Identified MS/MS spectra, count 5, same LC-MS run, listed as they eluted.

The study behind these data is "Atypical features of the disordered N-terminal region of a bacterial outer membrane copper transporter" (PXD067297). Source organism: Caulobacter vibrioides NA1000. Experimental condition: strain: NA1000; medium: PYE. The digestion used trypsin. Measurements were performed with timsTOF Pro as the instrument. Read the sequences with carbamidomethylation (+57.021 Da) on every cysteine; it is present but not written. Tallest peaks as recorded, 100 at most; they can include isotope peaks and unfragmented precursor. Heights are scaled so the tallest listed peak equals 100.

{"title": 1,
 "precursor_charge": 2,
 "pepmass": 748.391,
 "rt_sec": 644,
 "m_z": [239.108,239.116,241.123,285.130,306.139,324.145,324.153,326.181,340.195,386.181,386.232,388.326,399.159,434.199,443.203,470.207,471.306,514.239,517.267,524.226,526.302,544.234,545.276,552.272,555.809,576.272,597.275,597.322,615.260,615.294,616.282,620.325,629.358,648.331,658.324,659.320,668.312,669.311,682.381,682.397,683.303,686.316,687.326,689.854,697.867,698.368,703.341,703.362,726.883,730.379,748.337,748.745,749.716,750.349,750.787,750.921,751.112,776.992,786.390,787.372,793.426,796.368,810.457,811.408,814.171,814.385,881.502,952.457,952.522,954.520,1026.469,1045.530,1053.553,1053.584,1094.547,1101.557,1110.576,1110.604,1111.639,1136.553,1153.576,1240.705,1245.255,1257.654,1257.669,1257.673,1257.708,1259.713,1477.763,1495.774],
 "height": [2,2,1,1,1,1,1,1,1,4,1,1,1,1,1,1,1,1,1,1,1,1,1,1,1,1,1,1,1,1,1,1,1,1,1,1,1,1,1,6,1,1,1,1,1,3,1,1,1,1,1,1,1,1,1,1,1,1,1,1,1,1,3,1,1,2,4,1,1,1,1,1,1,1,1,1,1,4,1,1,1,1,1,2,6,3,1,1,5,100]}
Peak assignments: y4 471.306; y6 +PN 682.397; y7 +Q 810.457; y8 +A 881.502; y9 +A 952.522; y10 +T 1053.584; y11 +G 1110.604; y11²⁺ 555.809; y12 +F 1257.669; y13²⁺ +H 697.867; b2 +TH 239.116; b3 +F 386.181; b4 +G 443.203; b6 +TA 615.294; b7 +A 686.316; b8 +Q 814.385; b11 +PNK 1153.576; y3-NH3 326.181; y7-NH3 793.426; y12-H2O²⁺ 620.325; b6-H2O 597.275; b7-H2O 668.312; b8-H2O 796.368; b11-NH3 1136.553; a8 786.390; p 1495.774; PNK internal 340.195; b7-H2O+i 669.311
Proposed peptide: THFGTAAQPNKPAR
Posterior probability: 0.90
Chemical formula: C65H102N22O19
Calculated mass: 1494.7692 Da
Share of listed intensity explained: 74%
Backbone bonds with an ion: 10 of 13
Source protein: Endoribonuclease L-PSP (CCNA_01143, A0A0H3C8R2)
Residues: 122-135
Residues the ladder does not order: P9-N10, P12-R14

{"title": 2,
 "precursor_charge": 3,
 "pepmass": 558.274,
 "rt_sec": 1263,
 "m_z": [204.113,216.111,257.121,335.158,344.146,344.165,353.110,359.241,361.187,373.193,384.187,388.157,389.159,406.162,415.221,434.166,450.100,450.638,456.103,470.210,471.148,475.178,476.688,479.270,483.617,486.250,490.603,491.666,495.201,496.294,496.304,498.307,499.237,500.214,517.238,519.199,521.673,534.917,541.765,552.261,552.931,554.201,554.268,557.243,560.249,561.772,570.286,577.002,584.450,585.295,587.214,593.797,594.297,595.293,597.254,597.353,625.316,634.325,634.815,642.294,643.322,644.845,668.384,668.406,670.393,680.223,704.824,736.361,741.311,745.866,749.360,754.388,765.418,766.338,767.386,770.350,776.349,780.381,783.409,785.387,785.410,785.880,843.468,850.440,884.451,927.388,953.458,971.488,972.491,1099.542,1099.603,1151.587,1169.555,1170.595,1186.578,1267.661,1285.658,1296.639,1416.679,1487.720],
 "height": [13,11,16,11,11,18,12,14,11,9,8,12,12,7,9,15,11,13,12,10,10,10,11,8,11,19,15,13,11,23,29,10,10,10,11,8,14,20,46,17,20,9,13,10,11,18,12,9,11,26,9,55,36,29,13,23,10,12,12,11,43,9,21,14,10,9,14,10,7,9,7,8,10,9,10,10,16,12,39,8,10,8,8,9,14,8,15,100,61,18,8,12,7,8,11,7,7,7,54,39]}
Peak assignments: y3 +ALR 359.241; y4 +H 496.304; y5 +T 597.353; y6 +A 668.384; y7 +D 783.409; y8 +T 884.451; y9 +S 971.488; y9²⁺ 486.250; y10 +Q 1099.542; y11 +S 1186.578; y11²⁺ 593.797; y12 +V 1285.658; y12²⁺ 643.322; y13 +M 1416.679; y14 +A 1487.720; b3 +NAA 257.121; b4 +M 388.157; y4-NH3 479.270; y10-NH3²⁺ 541.765; y11-NH3 1169.555; y12-H2O 1267.661; y12-H2O²⁺ 634.325; y12-NH3²⁺ 634.815; b5-NH3 470.210; p-H2O³⁺ 552.261; AAMV internal 373.193; y11²⁺+i 594.297; y9+i 972.491
Proposed peptide: NAAMVSQSTDATHALR
Posterior probability: 0.99
Chemical formula: C67H113N23O25S
Calculated mass: 1671.7999 Da
Share of listed intensity explained: 47%
Backbone bonds with an ion: 12 of 15
Source protein: Methyl-accepting chemotaxis protein (CCNA_02402, A0A0H3CAJ9)
Residues: 452-467
Residues the ladder does not order: N1-A2, A14-R16

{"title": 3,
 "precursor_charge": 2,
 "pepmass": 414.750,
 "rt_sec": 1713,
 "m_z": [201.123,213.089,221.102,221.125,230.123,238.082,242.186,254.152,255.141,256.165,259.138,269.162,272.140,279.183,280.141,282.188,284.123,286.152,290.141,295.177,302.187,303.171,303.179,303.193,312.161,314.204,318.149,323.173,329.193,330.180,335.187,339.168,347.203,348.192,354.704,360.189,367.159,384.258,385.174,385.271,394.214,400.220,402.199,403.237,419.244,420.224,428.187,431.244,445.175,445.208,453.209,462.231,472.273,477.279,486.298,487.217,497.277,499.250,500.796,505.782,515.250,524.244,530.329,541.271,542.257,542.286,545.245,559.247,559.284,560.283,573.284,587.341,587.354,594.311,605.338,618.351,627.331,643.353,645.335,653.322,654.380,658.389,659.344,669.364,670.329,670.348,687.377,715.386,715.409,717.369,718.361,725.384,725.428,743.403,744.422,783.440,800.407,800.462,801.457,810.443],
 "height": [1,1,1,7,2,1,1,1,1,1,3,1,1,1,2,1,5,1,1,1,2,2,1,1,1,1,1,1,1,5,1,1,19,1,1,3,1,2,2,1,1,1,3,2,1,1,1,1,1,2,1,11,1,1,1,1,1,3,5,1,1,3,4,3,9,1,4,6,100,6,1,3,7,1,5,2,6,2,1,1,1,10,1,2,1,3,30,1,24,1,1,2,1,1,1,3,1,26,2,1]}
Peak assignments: y4 530.329; y5 +G 587.354; y6 +A 658.389; y7 +G 715.409; b7 654.380; y2-H2O 286.152; y3-NH3 400.220
Proposed peptide: LGAGLLER
Posterior probability: 0.90
Chemical formula: C36H65N11O11
Calculated mass: 827.4865 Da
Share of listed intensity explained: 12%
Backbone bonds with an ion: 5 of 7
Source protein: MarR-family transcriptional regulator (CCNA_03791, A0A0H3CD78)
Residues: 9-16
Residues the ladder does not order: L5-E7

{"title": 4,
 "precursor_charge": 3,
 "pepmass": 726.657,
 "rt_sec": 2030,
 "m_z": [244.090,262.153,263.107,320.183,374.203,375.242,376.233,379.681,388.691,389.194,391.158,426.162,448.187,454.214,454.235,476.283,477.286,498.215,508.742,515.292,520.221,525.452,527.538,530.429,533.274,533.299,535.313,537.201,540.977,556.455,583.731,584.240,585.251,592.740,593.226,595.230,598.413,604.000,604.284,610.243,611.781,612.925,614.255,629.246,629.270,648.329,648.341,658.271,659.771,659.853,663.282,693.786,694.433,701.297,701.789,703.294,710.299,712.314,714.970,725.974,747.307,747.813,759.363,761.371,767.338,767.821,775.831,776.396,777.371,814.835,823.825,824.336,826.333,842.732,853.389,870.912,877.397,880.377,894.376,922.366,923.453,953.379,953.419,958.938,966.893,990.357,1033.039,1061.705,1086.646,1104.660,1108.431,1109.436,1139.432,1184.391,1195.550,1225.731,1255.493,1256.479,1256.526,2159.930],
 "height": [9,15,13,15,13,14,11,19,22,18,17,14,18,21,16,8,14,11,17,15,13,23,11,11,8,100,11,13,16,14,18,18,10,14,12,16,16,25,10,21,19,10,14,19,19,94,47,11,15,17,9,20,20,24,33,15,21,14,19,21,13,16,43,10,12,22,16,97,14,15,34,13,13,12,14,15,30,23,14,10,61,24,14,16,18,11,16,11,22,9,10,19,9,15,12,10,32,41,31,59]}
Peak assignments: y2 +SR 262.153; y3 +I 375.242; y4 +T 476.283; y5 +G 533.299; y6 +D 648.329; y7 +Q 776.396; y7²⁺ 388.691; y8 +F 923.453; b2 +FD 263.107; b3 +Y 426.162; b8 953.379; b11²⁺ +SSG 592.740; b12 +A 1255.493; b13²⁺ +F 701.789; y5-H2O 515.292; y7-NH3 759.363; y12-H2O²⁺ 604.284; b10-H2O 1109.436; b11-H2O²⁺ 583.731; y7²⁺+i 389.194
Proposed peptide: FDYFGHGESSGAFQDGTISR
Posterior probability: 0.99
Chemical formula: C96H132N26O33
Calculated mass: 2176.9450 Da
Share of listed intensity explained: 33%
Backbone bonds with an ion: 11 of 19
Source protein: Palmitoyl-protein thioesterase ABHD10, mitochondrial (CCNA_01105, A0A0H3C5J8)
Residues: 60-79
Residues the ladder does not order: F1-D2, F4-E8, S9-G11, S19-R20

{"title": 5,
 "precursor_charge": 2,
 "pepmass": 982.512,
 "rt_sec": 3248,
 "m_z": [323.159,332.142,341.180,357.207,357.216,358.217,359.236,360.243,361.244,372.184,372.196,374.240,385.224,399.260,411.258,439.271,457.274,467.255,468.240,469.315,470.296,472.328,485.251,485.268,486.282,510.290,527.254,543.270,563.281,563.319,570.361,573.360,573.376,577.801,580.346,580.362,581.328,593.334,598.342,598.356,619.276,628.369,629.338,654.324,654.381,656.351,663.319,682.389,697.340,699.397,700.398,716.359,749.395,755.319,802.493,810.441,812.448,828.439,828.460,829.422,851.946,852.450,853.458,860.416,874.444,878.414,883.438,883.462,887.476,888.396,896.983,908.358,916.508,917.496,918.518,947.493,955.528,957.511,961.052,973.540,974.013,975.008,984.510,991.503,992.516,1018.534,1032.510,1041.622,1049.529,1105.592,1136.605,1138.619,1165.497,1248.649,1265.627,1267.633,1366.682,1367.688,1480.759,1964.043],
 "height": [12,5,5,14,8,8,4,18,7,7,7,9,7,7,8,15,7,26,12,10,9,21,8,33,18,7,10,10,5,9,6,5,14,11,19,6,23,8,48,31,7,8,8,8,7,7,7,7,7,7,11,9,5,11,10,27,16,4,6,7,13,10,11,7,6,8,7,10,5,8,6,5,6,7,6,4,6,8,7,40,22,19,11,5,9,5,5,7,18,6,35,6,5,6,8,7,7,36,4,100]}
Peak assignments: y3 +LAR 359.236; y4 +L 472.328; y5 +T 573.376; y8 +DLD 916.508; y9 +G 973.540; y10 +Y 1136.605; y11 +E 1265.627; y12 +T 1366.682; b4 372.184; b5 +L 485.268; b6 +I 598.356; b7 +T 699.397; b8 +E 828.439; b9 +Y 991.503; y9-H2O 955.528; y15-H2O²⁺ 851.946; y16-H2O²⁺ 887.476; b5-H2O 467.255; b5-NH3 468.240; b6-H2O 580.346; b6-NH3 581.328; b7-NH3 682.389; b8-H2O 810.441; a5 457.274; a6 570.361; p-NH3²⁺ 974.013; TLLA internal 399.260; y15-H2O²⁺+i 852.450
Proposed peptide: TAAQLITEYGDLDTLLAR
Posterior probability: 0.90
Chemical formula: C86H142N22O30
Calculated mass: 1963.0262 Da
Share of listed intensity explained: 35%
Backbone bonds with an ion: 10 of 17
Source protein: DNA polymerase I (polA, A0A0H3CCK5)
Residues: 219-236
Residues the ladder does not order: T1-Q4, D11-D13, L16-R18